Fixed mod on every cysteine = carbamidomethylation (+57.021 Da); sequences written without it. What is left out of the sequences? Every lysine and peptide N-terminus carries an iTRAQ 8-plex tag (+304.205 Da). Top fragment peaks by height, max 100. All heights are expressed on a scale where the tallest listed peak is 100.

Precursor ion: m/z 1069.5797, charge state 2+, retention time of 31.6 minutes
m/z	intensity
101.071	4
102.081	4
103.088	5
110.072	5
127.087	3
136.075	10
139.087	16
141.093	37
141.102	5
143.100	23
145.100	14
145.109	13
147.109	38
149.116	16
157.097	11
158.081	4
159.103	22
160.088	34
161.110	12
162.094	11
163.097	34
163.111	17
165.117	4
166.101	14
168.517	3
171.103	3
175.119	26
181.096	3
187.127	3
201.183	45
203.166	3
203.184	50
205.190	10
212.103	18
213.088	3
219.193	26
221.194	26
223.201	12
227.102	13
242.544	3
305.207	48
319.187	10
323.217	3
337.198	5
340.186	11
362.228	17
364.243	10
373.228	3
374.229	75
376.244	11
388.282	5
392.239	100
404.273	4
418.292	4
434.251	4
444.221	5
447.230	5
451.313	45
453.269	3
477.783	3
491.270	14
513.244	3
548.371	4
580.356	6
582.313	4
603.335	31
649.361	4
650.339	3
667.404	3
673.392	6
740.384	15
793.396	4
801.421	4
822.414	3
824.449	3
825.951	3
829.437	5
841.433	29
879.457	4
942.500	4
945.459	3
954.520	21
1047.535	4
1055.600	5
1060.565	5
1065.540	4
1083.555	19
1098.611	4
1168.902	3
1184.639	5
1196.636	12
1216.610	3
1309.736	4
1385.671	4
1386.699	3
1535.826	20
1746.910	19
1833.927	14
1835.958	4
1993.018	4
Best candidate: SPNPELLELTCEK
Certainty: confident
Molecular formula: C79[13C]14H156N22[15N]2O30S | Theoretical neutral mass: 2137.1550 Da | Precursor error: -4.8 ppm | Cleavages seen: 10 of 12 | Source protein: UPF0367 protein MAE_19160 (MAE_19160, B0JWQ8) | Residues: 38-50 | Taxon: Microcystis aeruginosa | Order taken from the database: P2-N3, P4-E5
Marked peaks: int(PEL) 340.19 | a1 364.24 | b1 392.24 | y1 451.31 | int(PELL) 453.27 | y2 580.36 | int(PELLE) 582.31 | b3 603.34 | y3 740.38 | b5 829.44 | y4 841.43 | b6 942.50 | y5 954.52 | b7 1055.60 | precursor-H2O^2+ 1060.57 | y6-H2O 1065.54 | y6 1083.56 | b8 1184.64 | y7 1196.64 | y8 1309.74 | y10 1535.83 | y12 1746.91

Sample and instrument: Sample origin: Microcystis aeruginosa. Conditions of this sample: strain: FACHB-905; material: cells; medium: BG-11 with varied phosphorus; time: 7 days; mixed conditions: phosphorus 5.4 mg/L (2 replicates), 0.054 mg/L (3 replicates), 0 mg/L (3 replicates); fraction: SCX fraction 9. The enzyme used for digestion was trypsin. Data were collected with HCD fragmentation on Q Exactive HF.